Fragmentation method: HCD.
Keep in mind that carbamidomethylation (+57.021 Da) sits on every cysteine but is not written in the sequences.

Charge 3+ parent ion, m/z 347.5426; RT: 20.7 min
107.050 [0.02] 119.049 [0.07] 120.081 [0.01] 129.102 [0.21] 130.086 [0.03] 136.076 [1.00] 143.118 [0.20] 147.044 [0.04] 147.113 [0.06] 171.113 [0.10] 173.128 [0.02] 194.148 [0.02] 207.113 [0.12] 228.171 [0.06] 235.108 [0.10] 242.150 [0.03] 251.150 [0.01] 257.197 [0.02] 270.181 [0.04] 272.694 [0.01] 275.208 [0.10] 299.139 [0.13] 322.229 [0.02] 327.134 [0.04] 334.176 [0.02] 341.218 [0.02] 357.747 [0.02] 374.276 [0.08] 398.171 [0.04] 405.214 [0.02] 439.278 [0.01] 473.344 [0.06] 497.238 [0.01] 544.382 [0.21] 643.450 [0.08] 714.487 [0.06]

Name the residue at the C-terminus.
Lysine [K].

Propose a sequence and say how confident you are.
YYAVAVVKK
P(correct): 99%

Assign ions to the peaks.
147.113 y1, 275.208 y2, 374.276 y3, 473.344 y4, 544.382 y5, 272.694 y5++, 643.450 y6, 322.229 y6++, 714.487 y7, 357.747 y7++, 439.278 y8++, 327.134 b2, 398.171 b3, 497.238 b4, 129.102 y1-H2O, 130.086 y1-NH3, 257.197 y2-H2O, 299.139 a2, 143.118 int AV-CO, 171.113 int AV, 207.113 int YA-CO, 228.171 int VK, 235.108 int YA, 242.150 int AVA, 270.181 int VAV, 334.176 int YAV, 341.218 int AVAV, 405.214 int YAVA, 136.076 immonium Y

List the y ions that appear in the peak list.
y1, y2, y3, y4, y5, y6, y7 and y8.

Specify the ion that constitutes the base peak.
m/z 136.076 is assigned as immonium Y, that is, the immonium ion of tyrosine.

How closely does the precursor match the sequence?
The calculated value is m/z 347.5428, and the resulting error is -0.6 ppm.

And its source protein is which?
Lactotransferrin (LTF, P02788), residues 111 to 119; the same sequence is also encoded elsewhere (other genes: 1).